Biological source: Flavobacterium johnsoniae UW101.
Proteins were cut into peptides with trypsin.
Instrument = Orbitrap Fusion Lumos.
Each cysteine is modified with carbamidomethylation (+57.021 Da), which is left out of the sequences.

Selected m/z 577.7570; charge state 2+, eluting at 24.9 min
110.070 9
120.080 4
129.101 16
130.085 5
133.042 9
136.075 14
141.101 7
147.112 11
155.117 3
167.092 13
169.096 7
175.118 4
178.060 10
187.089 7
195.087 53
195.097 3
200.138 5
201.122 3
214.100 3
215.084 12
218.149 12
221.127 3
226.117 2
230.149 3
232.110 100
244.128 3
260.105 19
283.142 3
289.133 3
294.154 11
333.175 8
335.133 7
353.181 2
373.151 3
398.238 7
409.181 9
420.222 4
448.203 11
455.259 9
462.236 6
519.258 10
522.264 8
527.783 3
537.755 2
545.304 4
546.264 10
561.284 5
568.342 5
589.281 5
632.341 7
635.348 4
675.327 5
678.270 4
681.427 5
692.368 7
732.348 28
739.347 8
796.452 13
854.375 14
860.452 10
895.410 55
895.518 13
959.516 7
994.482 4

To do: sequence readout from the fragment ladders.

From precursor m/z 577.7570 and charge 2+, the neutral mass comes to 1153.499 Da.

y ions read from the C-terminal end; the starting point is water plus a proton (19.018):
y1 147.112: +128.094 = K
y2 218.149: +71.037 = A
y3 333.175: +115.026 = D
y4 448.203: +115.028 = D
y5 561.284: +113.081 = L/I
y6 675.327: +114.043 = N
y7 732.348: +57.021 = G
y8 895.410: +163.062 = Y
y9 994.482: +99.072 = V
Subtract the last y ion from the whole peptide (MH+): 160.02 = C(+57.02)

We match the spectrum to CVYGNIDDAK, calculated mass 1153.507 Da. The masses do not tell L from I, so that choice is not read from the ladders.

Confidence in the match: confident, 99%
What each peak is:
- y1-H2O, 129.101
- y1-NH3, 130.085
- a1, 133.042
- immonium Y, 136.075
- y1, 147.112
- y2-H2O, 200.138
- y2-NH3, 201.122
- y2, 218.149
- a2, 232.110
- b2, 260.105
- y3, 333.175
- int. YGN, 335.133
- y4, 448.203
- y5, 561.284
- y6, 675.327
- y7, 732.348
- y8, 895.410
- y9, 994.482
Probable co-eluting peptide: GHVDLLGPAM(+15.99)K/2 at m/z 577.30, with b2 195.087, b3 294.154, b4 409.181, y4 462.236, y5 519.258, b5 522.264, y6 632.341, b6 635.348, b7 692.368, b9 860.452, y9 959.516